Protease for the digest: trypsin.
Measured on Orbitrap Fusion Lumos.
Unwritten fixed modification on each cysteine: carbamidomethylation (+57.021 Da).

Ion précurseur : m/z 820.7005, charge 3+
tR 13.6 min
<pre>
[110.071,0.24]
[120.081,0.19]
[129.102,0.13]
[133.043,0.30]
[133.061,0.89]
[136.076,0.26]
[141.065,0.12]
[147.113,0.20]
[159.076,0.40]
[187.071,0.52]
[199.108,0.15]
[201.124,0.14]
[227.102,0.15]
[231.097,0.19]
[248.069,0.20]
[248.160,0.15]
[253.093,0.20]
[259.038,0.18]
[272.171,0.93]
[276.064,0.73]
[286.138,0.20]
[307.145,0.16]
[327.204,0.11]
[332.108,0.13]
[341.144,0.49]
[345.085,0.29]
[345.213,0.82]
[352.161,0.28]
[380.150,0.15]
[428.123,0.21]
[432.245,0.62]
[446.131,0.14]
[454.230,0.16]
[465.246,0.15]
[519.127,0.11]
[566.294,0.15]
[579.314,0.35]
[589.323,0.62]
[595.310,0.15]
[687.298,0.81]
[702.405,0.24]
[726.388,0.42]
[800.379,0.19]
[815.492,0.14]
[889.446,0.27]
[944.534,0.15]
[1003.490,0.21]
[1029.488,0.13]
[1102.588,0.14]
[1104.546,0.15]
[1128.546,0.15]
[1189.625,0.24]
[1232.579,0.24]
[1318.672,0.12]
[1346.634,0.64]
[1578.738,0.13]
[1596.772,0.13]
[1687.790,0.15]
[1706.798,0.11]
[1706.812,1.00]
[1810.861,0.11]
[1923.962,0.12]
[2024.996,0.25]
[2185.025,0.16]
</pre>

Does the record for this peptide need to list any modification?
No modification to report.

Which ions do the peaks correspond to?
147.113 = y(1)+; 248.160 = y(2)+; 345.213 = y(3)+; 432.245 = y(4)+; 579.314 = y(5)+; 726.388 = y(6)+; 889.446 = y(7)+; 1003.490 = y(8)+; 1104.546 = y(9)+; 1232.579 = y(11)+; 1346.634 = y(12)+; 1596.772 = y(14)+; 1810.861 = y(16)+; 1923.962 = y(17)+; 2024.996 = y(18)+; 2185.025 = y(19)+; 276.064 = b(2)+; 129.102 = y(1)-H2O+; 327.204 = y(3)-H2O+; 519.127 = b(4)-H2O+; 248.069 = a(2)+; 286.138 = internal SPT; 352.161 = internal VDH; 465.246 = internal IVDH; 110.071 = H immonium; 120.081 = F immonium; 133.043 = C(cam) immonium; 136.076 = Y immonium

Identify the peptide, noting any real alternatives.
DCCTIVDHINGATNYFFSPTK - firm

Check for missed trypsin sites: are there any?
No missed cleavages.

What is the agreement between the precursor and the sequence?
m/z calculated: 820.7035. Resulting error: -3.6 ppm.